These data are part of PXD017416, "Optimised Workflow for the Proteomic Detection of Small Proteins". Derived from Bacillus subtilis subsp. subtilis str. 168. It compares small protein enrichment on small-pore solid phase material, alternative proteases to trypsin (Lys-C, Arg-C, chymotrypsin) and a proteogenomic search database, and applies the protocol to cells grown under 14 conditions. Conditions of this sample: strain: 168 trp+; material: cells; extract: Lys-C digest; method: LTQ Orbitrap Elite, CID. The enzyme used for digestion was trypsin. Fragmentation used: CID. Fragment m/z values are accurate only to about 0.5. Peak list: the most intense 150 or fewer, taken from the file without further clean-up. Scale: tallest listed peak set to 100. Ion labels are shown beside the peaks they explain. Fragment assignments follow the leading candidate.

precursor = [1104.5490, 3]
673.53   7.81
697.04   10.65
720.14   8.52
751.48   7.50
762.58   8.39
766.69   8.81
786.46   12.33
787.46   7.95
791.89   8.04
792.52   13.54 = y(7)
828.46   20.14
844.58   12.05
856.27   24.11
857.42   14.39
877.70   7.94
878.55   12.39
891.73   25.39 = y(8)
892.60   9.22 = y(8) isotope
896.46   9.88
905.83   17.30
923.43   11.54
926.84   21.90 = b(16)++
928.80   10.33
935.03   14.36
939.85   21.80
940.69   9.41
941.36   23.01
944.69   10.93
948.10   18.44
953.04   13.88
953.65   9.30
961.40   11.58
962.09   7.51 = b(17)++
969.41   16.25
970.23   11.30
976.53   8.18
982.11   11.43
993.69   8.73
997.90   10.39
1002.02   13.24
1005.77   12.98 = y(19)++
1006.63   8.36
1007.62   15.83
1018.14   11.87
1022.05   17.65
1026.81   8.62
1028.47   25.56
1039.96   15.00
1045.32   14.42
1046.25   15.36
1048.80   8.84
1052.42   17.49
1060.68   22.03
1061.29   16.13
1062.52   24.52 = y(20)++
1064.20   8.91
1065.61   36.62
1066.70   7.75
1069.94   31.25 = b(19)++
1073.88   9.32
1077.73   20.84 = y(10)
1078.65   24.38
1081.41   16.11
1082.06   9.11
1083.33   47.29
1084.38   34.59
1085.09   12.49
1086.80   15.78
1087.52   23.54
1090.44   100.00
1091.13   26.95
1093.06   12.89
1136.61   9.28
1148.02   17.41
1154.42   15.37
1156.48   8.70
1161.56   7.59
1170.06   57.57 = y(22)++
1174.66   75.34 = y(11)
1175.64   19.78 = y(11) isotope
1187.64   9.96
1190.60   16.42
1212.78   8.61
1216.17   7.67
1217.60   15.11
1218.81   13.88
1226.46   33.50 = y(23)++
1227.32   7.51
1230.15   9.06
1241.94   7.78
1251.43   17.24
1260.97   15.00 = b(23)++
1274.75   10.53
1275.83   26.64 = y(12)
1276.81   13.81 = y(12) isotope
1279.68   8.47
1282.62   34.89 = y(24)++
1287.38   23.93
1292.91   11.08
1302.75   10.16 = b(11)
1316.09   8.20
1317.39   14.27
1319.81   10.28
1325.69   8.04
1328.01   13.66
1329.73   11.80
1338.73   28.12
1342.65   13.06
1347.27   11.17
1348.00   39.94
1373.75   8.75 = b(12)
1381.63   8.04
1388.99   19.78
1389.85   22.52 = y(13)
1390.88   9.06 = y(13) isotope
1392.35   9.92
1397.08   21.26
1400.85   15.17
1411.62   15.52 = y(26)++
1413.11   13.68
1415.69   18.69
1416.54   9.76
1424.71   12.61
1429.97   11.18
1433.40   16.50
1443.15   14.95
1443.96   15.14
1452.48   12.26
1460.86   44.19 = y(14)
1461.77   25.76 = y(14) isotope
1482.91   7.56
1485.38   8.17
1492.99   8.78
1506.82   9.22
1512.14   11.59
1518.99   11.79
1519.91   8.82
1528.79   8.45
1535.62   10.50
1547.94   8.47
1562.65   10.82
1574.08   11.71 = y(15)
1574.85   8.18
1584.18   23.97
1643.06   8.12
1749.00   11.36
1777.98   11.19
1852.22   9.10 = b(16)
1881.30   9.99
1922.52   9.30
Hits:
1. [Carbamyl]-NEGFKELLNTLADHLLANTPADVEEAMGQK, toss-up
2. NEGFK[Carbamyl]ELLNTLADHLLANTPADVEEAMGQK, long shot
The fragments leave the site open.